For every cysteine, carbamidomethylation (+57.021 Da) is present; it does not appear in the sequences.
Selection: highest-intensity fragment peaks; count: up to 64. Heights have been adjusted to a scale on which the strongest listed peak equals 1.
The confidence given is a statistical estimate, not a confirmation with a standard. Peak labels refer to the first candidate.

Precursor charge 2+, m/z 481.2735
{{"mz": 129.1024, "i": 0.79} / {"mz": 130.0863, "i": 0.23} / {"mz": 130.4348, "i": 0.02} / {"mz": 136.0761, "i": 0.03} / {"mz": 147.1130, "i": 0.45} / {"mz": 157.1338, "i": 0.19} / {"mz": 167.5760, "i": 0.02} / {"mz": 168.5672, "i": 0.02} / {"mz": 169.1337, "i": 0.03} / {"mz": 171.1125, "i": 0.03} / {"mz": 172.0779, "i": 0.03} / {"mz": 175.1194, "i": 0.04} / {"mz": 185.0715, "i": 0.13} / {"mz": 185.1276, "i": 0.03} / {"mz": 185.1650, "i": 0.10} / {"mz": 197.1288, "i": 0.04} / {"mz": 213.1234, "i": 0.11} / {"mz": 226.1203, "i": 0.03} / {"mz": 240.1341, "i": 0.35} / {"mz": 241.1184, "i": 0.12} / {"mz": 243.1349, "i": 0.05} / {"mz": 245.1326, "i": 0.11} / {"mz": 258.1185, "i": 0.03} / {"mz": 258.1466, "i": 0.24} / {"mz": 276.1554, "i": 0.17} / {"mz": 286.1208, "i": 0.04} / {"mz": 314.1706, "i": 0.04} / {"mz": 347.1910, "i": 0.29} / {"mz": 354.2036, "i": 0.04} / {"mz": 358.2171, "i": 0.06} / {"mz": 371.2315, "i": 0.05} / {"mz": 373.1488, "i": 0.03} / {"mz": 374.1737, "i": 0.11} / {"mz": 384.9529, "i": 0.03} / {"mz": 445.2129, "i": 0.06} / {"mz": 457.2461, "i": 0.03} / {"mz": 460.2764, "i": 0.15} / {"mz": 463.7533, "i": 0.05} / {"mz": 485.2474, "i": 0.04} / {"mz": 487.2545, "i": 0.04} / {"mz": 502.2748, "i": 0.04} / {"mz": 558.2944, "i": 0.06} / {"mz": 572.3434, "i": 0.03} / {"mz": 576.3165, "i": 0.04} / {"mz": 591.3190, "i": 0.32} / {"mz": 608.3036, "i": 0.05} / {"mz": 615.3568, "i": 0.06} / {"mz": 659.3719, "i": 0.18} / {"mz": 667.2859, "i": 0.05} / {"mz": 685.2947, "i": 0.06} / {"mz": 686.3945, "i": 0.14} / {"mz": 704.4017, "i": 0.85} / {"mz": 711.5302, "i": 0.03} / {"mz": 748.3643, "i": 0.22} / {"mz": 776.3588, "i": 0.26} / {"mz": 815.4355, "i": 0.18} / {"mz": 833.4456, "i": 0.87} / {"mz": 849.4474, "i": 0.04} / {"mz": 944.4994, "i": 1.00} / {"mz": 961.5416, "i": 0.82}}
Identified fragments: y1-H2O (129.10); y1-NH3 (130.09); y1 (147.11); internal LA-CO (157.13); internal LA (185.13); b2-H2O (240.13); b2-NH3 (241.12); internal EI (243.13); internal IM (245.13); b2 (258.15); y2 (276.16); internal LAE (314.17); y3 (347.19); b3-NH3 (354.20); internal IML (358.22); b3 (371.23); internal EIM (374.17); internal MLAE (445.21); y4 (460.28); b4-NH3 (485.25); b4 (502.27); y5 (591.32); b5 (615.36); b6 (686.39); y6 (704.40); b7 (815.44); y7 (833.45); parent (961.54)
Likeliest peptide: KEIMLAEK (near certain)
Molecular formula: C42H76N10O13S
Share of listed intensity explained: 70%

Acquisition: Organisms in this study: Spodoptera frugiperda and Trichoplusia ni. Recorded for this sample: strain: High Five; material: cells; extract: tryptic peptides, high pH reversed-phase prefractionated; method: MaxQuant Andromeda peak list, HCD FTMS. The proteins had been digested by trypsin. Charge deconvolution was applied to those fragments whose charge was readable.